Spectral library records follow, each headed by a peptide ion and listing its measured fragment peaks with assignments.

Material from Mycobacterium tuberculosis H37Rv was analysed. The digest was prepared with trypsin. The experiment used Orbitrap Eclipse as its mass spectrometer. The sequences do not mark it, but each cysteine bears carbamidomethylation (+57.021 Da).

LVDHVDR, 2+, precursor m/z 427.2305
110.071 -- 16 "immonium H"
112.087 -- 7 "immonium R-NH3"
120.081 -- 12
129.102 -- 10
136.075 -- 7
141.102 -- 8
158.092 -- 6 "y1-NH3"
175.119 -- 72 "y1"
181.661 -- 12
185.165 -- 64 "a2"
213.160 -- 8 "b2"
225.099 -- 6 "int DH-CO"
235.120 -- 12
249.123 -- 9
253.093 -- 26 "int DH"
263.641 -- 43 "y4++"
289.164 -- 10
290.146 -- 14 "y2"
292.175 -- 12
303.214 -- 13
303.638 -- 7
312.151 -- 12 "y5-H2O++"
321.154 -- 43 "y5++"
332.847 -- 6
343.209 -- 18
352.162 -- 20 "int VDH"
361.684 -- 8 "y6-H2O++"
370.694 -- 36
371.190 -- 13
389.215 -- 47 "y3"
418.253 -- 6
526.275 -- 78 "y4"
572.319 -- 9
577.323 -- 17
624.283 -- 9
641.303 -- 100 "y5"
643.352 -- 12
723.357 -- 7
740.376 -- 27 "y6"
744.057 -- 6
ID confidence: 0.99

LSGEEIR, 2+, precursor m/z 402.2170
125.107 -- 4
128.107 -- 2
129.102 -- 2
136.076 -- 2
147.113 -- 2
155.118 -- 4
158.092 -- 5 "y1-NH3"
159.077 -- 3 "int GE-CO"
167.118 -- 2
173.129 -- 42 "a2"
175.119 -- 21 "y1"
183.113 -- 2 "b2-H2O"
187.072 -- 4 "int GE"
197.129 -- 2
201.124 -- 17 "b2"
240.135 -- 2 "b3-H2O"
258.146 -- 5 "b3"
259.093 -- 2 "int EE"
271.177 -- 6 "y2-NH3"
274.104 -- 4 "int SGE"
288.204 -- 29 "y2"
316.115 -- 5 "int GEE"
316.162 -- 2
333.189 -- 2
382.209 -- 2
385.136 -- 2
399.236 -- 2 "y3-H2O"
417.246 -- 13 "y3"
432.258 -- 5
527.294 -- 25
546.289 -- 5 "y4"
584.315 -- 2
586.288 -- 2 "y5-NH3"
602.328 -- 3
603.311 -- 56 "y5"
633.332 -- 2
672.332 -- 7 "y6-H2O"
673.326 -- 4
690.341 -- 100 "y6"
700.325 -- 4
ID confidence: 0.99